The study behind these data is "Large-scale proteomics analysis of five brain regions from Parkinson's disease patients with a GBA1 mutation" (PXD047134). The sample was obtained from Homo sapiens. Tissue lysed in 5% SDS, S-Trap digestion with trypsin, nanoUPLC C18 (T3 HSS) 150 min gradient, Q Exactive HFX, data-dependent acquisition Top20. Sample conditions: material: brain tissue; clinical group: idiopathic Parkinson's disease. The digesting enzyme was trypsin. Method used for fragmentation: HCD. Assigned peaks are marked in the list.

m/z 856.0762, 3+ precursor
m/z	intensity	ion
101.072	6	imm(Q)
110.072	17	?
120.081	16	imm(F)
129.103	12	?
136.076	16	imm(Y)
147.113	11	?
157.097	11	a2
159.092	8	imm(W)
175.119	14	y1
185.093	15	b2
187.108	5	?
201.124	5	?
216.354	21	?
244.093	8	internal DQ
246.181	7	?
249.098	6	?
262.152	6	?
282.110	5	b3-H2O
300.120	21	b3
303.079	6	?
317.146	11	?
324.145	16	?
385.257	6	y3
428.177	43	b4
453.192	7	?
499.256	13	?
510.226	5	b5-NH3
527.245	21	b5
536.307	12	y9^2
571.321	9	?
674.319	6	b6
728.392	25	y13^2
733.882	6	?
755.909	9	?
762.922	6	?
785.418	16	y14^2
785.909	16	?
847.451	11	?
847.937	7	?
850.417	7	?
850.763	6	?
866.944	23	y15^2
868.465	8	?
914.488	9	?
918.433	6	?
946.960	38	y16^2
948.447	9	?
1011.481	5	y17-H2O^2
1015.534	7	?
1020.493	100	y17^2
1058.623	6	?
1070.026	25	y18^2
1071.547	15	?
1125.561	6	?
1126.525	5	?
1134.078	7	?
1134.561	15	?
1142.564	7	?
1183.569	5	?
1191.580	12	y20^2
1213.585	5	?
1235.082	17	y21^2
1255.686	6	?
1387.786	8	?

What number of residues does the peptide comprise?
The peptide has 22 residues.

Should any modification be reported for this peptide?
Yes, modified as follows: carbamidomethylation on C7.

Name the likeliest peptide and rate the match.
PSDQVFC[+57.0215]YNPATDSWSAVRPLR - 99%